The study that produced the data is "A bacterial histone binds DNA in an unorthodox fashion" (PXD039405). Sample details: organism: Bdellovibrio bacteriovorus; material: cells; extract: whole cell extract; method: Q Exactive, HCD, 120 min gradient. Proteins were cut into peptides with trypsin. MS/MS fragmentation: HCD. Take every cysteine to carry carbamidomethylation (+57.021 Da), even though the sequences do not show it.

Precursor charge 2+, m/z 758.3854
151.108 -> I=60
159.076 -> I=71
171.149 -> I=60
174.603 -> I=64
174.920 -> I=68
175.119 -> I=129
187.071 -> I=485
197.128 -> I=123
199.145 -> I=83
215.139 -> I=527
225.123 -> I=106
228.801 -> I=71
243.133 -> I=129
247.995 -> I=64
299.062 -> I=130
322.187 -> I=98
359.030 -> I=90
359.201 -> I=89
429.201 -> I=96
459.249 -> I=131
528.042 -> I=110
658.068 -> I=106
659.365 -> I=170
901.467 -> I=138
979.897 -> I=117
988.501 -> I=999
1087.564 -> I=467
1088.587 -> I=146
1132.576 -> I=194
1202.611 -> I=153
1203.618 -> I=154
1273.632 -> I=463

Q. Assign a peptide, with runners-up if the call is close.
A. EIGEVSNQSLHFR
Est. probability: 0.90

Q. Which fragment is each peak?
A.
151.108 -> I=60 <n/a>
159.076 -> I=71 <int. GE-CO>
171.149 -> I=60 <n/a>
174.603 -> I=64 <n/a>
174.920 -> I=68 <n/a>
175.119 -> I=129 <y1>
187.071 -> I=485 <int. GE>
197.128 -> I=123 <n/a>
199.145 -> I=83 <n/a>
215.139 -> I=527 <a2>
225.123 -> I=106 <b2-H2O>
228.801 -> I=71 <n/a>
243.133 -> I=129 <b2>
247.995 -> I=64 <n/a>
299.062 -> I=130 <n/a>
322.187 -> I=98 <y2>
359.030 -> I=90 <n/a>
359.201 -> I=89 <n/a>
429.201 -> I=96 <b4>
459.249 -> I=131 <y3>
528.042 -> I=110 <n/a>
658.068 -> I=106 <n/a>
659.365 -> I=170 <y5>
901.467 -> I=138 <y7>
979.897 -> I=117 <n/a>
988.501 -> I=999 <y8>
1087.564 -> I=467 <y9>
1088.587 -> I=146 <n/a>
1132.576 -> I=194 <n/a>
1202.611 -> I=153 <n/a>
1203.618 -> I=154 <n/a>
1273.632 -> I=463 <y11>

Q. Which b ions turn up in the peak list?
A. b2 and b4.

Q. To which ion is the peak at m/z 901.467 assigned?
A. That's y7 at m/z 901.467, in other words the last 7 residues (NQSLHFR), charge 1+.

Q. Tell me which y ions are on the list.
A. y1, y2, y3, y5, y7, y8, y9 and y11.